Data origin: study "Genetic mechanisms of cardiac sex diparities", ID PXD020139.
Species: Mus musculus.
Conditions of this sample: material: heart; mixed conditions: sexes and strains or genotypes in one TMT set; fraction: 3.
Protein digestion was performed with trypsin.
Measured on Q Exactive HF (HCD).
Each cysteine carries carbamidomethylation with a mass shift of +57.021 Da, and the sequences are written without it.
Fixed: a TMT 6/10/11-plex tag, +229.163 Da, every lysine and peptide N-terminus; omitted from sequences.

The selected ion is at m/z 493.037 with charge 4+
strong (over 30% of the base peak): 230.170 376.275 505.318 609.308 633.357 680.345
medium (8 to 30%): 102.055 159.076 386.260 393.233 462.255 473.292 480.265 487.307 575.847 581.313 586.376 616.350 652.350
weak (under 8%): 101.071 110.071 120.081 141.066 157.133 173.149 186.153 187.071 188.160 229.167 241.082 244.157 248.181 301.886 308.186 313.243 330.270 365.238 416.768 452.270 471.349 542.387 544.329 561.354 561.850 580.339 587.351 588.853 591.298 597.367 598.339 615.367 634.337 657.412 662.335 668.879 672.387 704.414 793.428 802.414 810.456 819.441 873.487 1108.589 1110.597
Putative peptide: YSEALKDAQEK [0.99]
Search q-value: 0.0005
Observed mass: 1968.119 Da
Stretches of unproven order: none
Fragment assignments: 376.275 [y1], 505.318 [y2], 704.414 [y4], 819.441 [y5], 588.853 [y6²⁺], 393.233 [b1], 480.265 [b2], 609.308 [b3], 680.345 [b4], 793.428 [b5], 575.847 [b6²⁺], 633.357 [b7²⁺], 668.879 [b8²⁺], 487.307 [y2-H2O], 244.157 [y2-H2O²⁺], 615.367 [y3-H2O], 616.350 [y3-NH3], 308.186 [y3-H2O²⁺], 802.414 [y5-NH3], 580.339 [y6-NH3²⁺], 462.255 [b2-H2O], 591.298 [b3-H2O], 662.335 [b4-H2O], 365.238 [a1], 452.270 [a2], 581.313 [a3], 652.350 [a4], 159.076 [internal DA-CO], 187.071 [internal DA], 471.349 [internal LK], 473.292 [internal KD], 542.387 [internal ALK], 544.329 [internal KDA], 586.376 [internal LKD], 657.412 [internal ALKD], 672.387 [internal KDAQ], 101.071 [immonium Q], 102.055 [immonium E], 230.170 [whole tag]